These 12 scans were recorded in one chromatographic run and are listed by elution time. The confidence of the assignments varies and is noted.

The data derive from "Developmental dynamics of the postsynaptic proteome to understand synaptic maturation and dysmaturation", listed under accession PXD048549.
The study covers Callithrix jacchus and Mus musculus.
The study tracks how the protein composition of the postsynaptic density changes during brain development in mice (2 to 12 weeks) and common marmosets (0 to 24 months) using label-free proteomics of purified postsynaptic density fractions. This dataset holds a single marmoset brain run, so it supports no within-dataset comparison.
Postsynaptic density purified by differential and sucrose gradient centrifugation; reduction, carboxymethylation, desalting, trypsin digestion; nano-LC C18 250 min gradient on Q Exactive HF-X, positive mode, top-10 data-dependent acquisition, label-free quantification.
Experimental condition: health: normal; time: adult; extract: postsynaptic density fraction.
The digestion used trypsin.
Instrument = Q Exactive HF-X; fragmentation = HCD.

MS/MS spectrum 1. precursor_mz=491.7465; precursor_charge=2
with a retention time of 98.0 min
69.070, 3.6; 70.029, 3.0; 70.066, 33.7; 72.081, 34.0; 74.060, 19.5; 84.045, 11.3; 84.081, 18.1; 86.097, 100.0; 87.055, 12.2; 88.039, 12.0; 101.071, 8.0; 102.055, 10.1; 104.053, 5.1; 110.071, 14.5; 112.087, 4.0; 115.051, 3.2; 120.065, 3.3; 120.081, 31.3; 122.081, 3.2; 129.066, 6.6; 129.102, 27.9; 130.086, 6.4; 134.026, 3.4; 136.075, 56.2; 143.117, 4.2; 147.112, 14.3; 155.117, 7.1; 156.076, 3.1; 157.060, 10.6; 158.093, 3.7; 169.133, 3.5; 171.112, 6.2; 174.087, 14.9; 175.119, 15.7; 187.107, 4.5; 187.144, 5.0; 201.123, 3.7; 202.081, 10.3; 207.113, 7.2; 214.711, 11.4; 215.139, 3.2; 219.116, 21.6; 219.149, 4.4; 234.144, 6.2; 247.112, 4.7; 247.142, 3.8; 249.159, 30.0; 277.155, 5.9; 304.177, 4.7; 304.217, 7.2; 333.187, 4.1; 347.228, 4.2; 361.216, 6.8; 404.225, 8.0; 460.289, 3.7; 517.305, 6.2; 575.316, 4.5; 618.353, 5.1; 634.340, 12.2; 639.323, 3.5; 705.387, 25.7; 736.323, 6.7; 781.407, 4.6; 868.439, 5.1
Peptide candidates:
1. NSFGTELSK [0.90]
Peak identities:
| m/z | ion |
|---|---|
| 86.10 | Imm-L/I |
| 120.08 | Imm-F |
| 129.10 | y1-H2O |
| 74.06 | Imm-T |
| 84.08 | Imm-K-NH3 |
| 174.09 | a2 |
| 147.11 | y1 |
| 87.06 | a1 |
| 634.34 | y6 |
| 84.05 | Imm-E-H2O |
| 202.08 | b2 |
| 102.06 | Imm-E |
| 130.09 | y1-NH3 |
| 234.14 | y2 |
| 868.44 | y8 |
| 781.41 | y7 |
| 347.23 | y3 |

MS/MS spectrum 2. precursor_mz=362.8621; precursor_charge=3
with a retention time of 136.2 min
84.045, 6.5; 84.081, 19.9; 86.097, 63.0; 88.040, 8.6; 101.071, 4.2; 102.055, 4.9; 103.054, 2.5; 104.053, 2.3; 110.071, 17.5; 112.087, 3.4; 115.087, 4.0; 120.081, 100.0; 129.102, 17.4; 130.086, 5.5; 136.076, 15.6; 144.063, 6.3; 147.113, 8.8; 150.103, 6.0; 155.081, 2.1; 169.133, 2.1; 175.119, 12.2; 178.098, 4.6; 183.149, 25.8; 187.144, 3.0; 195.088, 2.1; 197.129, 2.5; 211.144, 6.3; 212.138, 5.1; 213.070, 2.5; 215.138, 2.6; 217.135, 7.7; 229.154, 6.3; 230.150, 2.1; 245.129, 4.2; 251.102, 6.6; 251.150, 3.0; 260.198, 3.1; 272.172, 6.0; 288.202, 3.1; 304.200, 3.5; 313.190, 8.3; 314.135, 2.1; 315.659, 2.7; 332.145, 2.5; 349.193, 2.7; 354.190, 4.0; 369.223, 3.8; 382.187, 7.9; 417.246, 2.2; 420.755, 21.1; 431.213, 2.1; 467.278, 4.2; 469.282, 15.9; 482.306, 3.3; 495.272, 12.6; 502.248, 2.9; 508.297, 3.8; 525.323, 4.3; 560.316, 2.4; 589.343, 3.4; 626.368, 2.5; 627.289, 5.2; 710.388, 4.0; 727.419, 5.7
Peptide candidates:
1. GHHVAQLDPL [0.75]
Peak identities:
| m/z | ion |
|---|---|
| 86.10 | Imm-L/I |
| 110.07 | Imm-H |
| 88.04 | Imm-D |
| 84.05 | Imm-Q-NH3 |
| 229.15 | y2 |
| 211.14 | y2-H2O |
| 101.07 | Imm-Q |
| 502.25 | b5 |
| 315.66 | b6²⁺ |
| 332.15 | b3 |
| 431.21 | b4 |
| 195.09 | b2 |
| 314.14 | b3-H2O |

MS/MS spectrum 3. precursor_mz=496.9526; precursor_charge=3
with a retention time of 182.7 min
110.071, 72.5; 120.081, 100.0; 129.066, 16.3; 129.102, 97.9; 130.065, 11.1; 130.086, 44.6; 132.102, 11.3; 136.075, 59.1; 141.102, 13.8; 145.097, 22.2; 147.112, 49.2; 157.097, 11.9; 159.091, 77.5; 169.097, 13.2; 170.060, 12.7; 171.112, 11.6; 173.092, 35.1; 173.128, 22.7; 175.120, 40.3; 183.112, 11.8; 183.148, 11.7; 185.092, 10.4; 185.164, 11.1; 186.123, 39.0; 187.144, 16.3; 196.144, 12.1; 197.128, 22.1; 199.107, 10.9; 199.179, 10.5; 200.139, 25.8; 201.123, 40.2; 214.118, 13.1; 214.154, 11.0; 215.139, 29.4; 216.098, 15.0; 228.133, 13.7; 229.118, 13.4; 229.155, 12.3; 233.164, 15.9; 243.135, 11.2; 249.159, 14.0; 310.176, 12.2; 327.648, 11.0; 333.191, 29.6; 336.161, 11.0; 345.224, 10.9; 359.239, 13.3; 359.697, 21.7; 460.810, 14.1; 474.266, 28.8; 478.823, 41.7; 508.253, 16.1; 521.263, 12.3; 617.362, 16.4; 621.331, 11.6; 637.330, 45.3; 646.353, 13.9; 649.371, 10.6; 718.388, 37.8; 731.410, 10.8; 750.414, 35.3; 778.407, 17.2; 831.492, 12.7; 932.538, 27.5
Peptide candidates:
1. AGVNTITTLVENKK with an M+1 precursor [0.90]
Peak identities:
| m/z | ion |
|---|---|
| 129.10 | y1-H2O |
| 147.11 | y1 |
| 130.09 | y1-NH3 |
| 932.54 | y8 |
| 200.14 | a3 |
| 617.36 | y5 |
| 129.07 | b2 |
| 228.13 | b3 |
| 831.49 | y7 |

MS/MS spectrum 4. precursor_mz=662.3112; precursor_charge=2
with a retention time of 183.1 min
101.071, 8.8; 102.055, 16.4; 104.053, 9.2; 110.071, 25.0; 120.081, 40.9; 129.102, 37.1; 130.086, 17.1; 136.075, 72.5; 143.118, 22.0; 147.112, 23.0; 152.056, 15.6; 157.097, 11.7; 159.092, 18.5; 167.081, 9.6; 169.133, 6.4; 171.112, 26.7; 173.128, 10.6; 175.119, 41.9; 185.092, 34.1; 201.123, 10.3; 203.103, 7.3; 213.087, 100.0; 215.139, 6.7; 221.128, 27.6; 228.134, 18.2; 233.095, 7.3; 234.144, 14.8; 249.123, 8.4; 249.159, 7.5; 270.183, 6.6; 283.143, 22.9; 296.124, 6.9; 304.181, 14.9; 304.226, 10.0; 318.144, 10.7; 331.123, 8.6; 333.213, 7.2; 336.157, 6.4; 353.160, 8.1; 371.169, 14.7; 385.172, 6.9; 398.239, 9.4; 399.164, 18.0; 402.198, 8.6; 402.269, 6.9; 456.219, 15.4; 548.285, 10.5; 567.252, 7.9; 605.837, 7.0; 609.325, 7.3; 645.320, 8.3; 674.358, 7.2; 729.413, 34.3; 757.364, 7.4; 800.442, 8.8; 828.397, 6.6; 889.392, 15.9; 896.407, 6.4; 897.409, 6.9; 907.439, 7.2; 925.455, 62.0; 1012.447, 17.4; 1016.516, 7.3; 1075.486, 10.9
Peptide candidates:
1. TFSVGQHNYDR [0.50]
Peak identities:
| m/z | ion |
|---|---|
| 136.08 | Imm-Y |
| 175.12 | y1 |
| 120.08 | Imm-F |
| 221.13 | a2 |
| 110.07 | Imm-H |
| 889.39 | y7 |
| 1075.49 | y9 |
| 318.14 | b3-H2O |
| 101.07 | Imm-Q |
| 249.12 | b2 |
| 567.25 | y4 |
| 757.36 | b7 |
| 336.16 | b3 |

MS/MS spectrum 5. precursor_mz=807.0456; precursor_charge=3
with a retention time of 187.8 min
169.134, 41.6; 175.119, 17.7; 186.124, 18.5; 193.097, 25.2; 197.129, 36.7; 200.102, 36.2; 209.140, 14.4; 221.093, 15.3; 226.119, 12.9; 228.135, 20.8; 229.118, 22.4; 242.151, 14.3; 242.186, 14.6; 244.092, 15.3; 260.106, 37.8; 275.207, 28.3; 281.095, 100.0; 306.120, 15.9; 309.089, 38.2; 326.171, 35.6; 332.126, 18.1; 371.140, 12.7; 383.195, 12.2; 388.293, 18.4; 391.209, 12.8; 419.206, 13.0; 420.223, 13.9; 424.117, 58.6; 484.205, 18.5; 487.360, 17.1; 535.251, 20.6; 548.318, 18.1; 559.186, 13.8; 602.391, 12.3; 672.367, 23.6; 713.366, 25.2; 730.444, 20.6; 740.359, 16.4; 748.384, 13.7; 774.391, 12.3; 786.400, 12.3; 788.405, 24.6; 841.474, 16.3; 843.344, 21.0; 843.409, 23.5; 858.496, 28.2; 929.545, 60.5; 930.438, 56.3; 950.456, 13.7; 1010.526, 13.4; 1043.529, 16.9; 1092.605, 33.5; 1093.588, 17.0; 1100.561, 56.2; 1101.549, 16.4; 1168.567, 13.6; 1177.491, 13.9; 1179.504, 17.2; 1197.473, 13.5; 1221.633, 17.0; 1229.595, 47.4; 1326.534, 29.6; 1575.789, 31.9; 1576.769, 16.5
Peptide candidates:
1. FC[+58.0055]DYGKAPGAEEYAQQDVLKK with an M+1 precursor [0.99]
Peak identities:
| m/z | ion |
|---|---|
| 281.10 | a2 |
| 929.55 | y8 |
| 424.12 | b3 |
| 309.09 | b2 |
| 1092.61 | y9 |
| 1575.79 | y14 |
| 1326.53 | b12 |
| 275.21 | y2 |
| 858.50 | y7 |
| 788.41 | y14²⁺ |
| 843.34 | b7 |
| 730.44 | y6 |
| 484.21 | PGAEE internal |
| 388.29 | y3 |
| 487.36 | y4 |
| 1221.63 | y10 |
| 841.47 | y7-NH3 |
| 420.22 | YGKA internal |
| 1197.47 | b11 |
| 226.12 | APG internal |
| 602.39 | y5 |

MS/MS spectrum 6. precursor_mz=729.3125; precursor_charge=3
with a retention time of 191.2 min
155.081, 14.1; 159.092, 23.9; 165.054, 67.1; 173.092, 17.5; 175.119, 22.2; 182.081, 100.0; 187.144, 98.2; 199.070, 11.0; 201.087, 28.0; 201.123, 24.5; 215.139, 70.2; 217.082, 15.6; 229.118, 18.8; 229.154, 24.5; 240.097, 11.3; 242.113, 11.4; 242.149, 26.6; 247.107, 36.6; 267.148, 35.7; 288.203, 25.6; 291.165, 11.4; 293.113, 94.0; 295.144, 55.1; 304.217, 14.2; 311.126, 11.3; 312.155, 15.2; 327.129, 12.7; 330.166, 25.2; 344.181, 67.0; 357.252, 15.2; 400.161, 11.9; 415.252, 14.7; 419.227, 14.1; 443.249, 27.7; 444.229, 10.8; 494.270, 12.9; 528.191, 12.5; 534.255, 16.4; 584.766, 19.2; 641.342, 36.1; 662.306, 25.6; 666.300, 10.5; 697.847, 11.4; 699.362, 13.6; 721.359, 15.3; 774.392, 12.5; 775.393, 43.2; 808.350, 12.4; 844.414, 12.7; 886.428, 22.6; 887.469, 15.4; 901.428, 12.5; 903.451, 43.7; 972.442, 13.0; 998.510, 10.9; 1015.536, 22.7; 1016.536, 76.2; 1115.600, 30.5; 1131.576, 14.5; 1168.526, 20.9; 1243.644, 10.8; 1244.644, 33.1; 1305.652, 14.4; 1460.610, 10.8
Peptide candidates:
1. KIDHFPEDADYEQDTAEY [0.90]
Peak identities:
| m/z | ion |
|---|---|
| 182.08 | y1 |
| 293.11 | y2-H2O |
| 641.34 | b5 |
| 1168.53 | b10 |
| 584.77 | b10²⁺ |
| 721.36 | b6-NH3 |
| 494.27 | b4 |
| 311.13 | y2 |
| 1460.61 | b12 |
| 666.30 | b11²⁺ |

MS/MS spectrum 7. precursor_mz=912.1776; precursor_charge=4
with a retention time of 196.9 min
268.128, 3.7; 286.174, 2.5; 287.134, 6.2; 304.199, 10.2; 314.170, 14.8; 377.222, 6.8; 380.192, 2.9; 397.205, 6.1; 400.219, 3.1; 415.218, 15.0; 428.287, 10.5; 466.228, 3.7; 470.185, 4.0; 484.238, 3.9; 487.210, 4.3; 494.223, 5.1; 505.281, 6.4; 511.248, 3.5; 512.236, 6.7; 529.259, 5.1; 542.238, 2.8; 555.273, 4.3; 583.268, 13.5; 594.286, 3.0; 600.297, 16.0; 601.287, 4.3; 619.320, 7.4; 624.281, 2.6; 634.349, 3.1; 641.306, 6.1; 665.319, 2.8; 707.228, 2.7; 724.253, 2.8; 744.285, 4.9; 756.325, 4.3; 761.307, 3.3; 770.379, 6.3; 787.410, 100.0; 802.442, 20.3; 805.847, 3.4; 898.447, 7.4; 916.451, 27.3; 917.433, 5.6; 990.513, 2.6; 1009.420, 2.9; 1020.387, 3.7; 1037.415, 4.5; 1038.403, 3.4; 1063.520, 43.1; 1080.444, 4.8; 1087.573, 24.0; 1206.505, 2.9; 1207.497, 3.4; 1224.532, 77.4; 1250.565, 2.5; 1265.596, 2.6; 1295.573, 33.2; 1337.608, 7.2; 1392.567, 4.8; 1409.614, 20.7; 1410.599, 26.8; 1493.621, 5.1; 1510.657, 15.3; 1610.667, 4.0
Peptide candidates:
1. EIHDVAGDGDALSSSGPAHSSSFSNMPSTPASTISAR with an M+2 precursor [0.85]
2. EIHDVAGDGDALSSSGPAHSSSFSN[+0.9840]MPSTPASTISAR with an M+1 precursor [0.05]
Peak identities, taking the likeliest candidate:
| m/z | ion |
|---|---|
| 1087.57 | y11 |
| 802.44 | y8 |
| 917.43 | y28³⁺ |
| 1493.62 | b16-H2O |
| 1080.44 | b11 |
| 601.29 | y12-NH3²⁺ |
| 756.33 | b16²⁺ |
| 634.35 | y6 |
| 594.29 | b5 |
| 380.19 | b3 |
| 1009.42 | b10 |
| 665.32 | b6 |
| 990.51 | y10 |

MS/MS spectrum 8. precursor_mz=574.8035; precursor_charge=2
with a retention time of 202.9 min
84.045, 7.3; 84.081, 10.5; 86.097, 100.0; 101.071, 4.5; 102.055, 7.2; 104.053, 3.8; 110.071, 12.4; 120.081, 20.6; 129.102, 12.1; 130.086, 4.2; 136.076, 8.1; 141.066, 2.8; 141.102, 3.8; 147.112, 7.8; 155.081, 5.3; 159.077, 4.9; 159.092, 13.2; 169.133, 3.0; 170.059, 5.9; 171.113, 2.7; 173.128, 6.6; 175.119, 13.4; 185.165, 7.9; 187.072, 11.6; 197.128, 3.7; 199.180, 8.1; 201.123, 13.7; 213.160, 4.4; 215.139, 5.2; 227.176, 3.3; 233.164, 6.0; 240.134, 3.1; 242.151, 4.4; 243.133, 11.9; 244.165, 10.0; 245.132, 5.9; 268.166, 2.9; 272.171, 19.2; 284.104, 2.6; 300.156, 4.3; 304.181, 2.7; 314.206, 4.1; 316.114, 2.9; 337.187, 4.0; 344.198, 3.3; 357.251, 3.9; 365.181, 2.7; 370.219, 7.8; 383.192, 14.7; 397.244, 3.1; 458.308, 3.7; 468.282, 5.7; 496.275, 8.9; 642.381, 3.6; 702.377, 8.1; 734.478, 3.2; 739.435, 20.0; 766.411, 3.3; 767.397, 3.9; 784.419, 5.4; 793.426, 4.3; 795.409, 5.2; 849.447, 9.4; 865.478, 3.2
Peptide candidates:
1. GELFEDIVAR [0.55]
Peak identities:
| m/z | ion |
|---|---|
| 86.10 | Imm-L/I |
| 120.08 | Imm-F |
| 175.12 | y1 |
| 187.07 | b2 |
| 849.45 | y7 |
| 702.38 | y6 |
| 84.05 | Imm-E-H2O |
| 102.06 | Imm-E |
| 159.08 | a2 |
| 300.16 | b3 |
| 458.31 | y4 |

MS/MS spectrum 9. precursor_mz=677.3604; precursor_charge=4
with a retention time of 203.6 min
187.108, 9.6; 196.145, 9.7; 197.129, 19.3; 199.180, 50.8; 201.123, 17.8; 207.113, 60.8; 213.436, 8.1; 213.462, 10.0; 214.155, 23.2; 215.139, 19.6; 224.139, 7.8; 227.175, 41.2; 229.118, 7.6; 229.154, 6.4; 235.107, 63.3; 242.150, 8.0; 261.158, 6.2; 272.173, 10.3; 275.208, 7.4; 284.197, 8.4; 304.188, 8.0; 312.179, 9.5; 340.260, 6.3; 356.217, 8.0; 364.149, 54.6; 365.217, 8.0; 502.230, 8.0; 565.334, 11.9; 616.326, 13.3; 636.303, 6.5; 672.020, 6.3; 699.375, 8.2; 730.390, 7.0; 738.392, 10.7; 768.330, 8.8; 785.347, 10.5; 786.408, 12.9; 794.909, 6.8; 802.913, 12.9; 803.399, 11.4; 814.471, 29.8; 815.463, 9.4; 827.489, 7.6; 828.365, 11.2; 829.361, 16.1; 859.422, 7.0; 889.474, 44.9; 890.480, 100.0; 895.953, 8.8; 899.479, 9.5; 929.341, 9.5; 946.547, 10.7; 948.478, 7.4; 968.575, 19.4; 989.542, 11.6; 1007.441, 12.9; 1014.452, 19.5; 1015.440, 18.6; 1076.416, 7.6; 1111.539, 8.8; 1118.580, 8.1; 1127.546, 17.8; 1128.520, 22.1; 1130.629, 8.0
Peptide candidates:
1. AQIQYAQISVEMDVSTKPDLSAALK [0.55]
Peak identities:
| m/z | ion |
|---|---|
| 814.47 | y8 |
| 802.91 | y15²⁺ |
| 803.40 | b7 |
| 738.39 | y14²⁺ |
| 899.48 | b8-NH3 |
| 895.95 | y17²⁺ |
| 1130.63 | y11 |

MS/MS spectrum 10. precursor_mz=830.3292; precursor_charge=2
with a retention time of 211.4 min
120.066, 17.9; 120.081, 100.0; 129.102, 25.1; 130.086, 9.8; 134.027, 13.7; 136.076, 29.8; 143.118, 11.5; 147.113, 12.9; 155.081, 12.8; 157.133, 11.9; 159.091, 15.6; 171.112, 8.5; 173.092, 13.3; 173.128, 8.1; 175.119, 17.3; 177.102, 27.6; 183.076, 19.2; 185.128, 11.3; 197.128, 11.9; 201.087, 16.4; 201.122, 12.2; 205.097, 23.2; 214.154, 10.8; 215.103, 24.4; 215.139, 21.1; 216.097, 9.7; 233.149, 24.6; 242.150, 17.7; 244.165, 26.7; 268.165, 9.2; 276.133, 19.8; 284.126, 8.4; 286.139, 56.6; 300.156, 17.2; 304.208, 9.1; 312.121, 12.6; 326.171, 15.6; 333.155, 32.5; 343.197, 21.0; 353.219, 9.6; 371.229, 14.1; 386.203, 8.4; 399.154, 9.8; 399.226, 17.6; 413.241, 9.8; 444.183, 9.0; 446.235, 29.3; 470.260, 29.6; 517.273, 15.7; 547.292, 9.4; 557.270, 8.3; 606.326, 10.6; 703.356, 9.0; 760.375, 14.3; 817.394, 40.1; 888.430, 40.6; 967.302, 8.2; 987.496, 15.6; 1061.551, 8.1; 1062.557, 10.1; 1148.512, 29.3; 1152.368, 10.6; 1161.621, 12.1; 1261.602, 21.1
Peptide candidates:
1. EAESC[+58.0055]DC[+58.0055]LQGFQLT [0.90]
Peak identities:
| m/z | ion |
|---|---|
| 120.08 | Imm-F |
| 333.16 | QGF internal |
| 233.15 | y2 |
| 215.14 | y2-H2O |
| 343.20 | y3-H2O |
| 183.08 | b2-H2O |
| 120.07 | y1 |
| 201.09 | b2 |
| 173.09 | a2 |
| 312.12 | b3-H2O |
| 1152.37 | b10 |
| 399.15 | b4-H2O |
| 547.29 | y5-H2O |
| 967.30 | b8 |

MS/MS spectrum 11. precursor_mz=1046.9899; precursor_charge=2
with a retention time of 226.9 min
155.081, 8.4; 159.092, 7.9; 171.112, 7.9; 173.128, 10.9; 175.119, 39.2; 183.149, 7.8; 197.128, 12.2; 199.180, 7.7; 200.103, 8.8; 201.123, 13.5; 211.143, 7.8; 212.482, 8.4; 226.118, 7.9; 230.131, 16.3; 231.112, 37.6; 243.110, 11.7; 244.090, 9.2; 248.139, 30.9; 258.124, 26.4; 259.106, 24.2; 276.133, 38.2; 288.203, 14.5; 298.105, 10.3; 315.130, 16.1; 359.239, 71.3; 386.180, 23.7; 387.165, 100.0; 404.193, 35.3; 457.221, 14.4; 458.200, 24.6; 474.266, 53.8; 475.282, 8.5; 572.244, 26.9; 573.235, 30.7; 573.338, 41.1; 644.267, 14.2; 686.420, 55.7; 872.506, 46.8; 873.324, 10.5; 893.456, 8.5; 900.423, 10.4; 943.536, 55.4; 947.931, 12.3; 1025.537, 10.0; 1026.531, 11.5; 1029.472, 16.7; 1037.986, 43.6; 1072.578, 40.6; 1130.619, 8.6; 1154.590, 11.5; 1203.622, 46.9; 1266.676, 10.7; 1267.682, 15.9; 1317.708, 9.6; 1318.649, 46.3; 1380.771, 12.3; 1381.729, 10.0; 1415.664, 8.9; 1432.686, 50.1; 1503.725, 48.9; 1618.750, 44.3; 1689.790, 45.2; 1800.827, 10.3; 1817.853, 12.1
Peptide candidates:
1. QFQADANDMEAWLVDALR [0.99]
Peak identities:
| m/z | ion |
|---|---|
| 387.17 | b3-NH3 |
| 359.24 | y3 |
| 686.42 | y6 |
| 943.54 | y8 |
| 474.27 | y4 |
| 1432.69 | y12 |
| 1503.73 | y13 |
| 1203.62 | y10 |
| 872.51 | y7 |
| 1318.65 | y11 |
| 1689.79 | y15 |
| 1618.75 | y14 |
| 1037.99 | precursor-H2O²⁺ |
| 573.34 | y5 |
| 1072.58 | y9 |
| 175.12 | y1 |
| 276.13 | b2 |
| 404.19 | b3 |
| 248.14 | a2 |
| 573.24 | b5-NH3 |
| 572.24 | b5-H2O |
| 258.12 | b2-H2O |
| 458.20 | b4-NH3 |
| 259.11 | b2-NH3 |
| 386.18 | b3-H2O |
| 315.13 | QAD internal |
| 288.20 | y2 |
| 457.22 | b4-H2O |
| 644.27 | b6-NH3 |
| 1817.85 | y16 |
| 900.42 | y16-H2O²⁺ |
| 1800.83 | y16-NH3 |
| 1415.66 | y12-NH3 |
| 200.10 | QA internal |
| 159.09 | Imm-W |

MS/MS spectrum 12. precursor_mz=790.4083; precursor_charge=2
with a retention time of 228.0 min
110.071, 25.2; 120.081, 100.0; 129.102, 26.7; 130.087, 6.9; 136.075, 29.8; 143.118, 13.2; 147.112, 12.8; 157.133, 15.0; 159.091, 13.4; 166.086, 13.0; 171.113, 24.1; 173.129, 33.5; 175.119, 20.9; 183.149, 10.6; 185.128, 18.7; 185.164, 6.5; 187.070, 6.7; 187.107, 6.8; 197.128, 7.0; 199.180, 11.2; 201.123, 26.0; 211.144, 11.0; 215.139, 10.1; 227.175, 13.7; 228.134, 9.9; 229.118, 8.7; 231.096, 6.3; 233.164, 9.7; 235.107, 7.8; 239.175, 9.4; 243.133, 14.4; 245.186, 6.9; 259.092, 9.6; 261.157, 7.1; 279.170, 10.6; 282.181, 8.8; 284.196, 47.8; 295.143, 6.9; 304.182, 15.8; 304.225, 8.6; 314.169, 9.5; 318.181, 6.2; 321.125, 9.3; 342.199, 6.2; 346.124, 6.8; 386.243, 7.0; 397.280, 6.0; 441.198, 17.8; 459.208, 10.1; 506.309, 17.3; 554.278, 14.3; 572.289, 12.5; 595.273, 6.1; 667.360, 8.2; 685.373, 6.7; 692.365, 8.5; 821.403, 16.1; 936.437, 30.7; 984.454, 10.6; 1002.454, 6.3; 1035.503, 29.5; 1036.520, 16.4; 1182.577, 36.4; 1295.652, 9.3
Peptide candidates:
1. ETDLLLDDSLVSIF [0.99]
Peak identities:
| m/z | ion |
|---|---|
| 120.08 | Imm-F |
| 441.20 | b4-H2O |
| 554.28 | b5-H2O |
| 166.09 | y1 |
| 572.29 | b5 |
| 279.17 | y2 |
| 984.45 | b9-H2O |
| 459.21 | b4 |
| 667.36 | b6-H2O |
| 261.16 | y2-H2O |
| 346.12 | b3 |
| 685.37 | b6 |
| 1002.45 | b9 |
| 231.10 | b2 |
| 342.20 | DLL internal |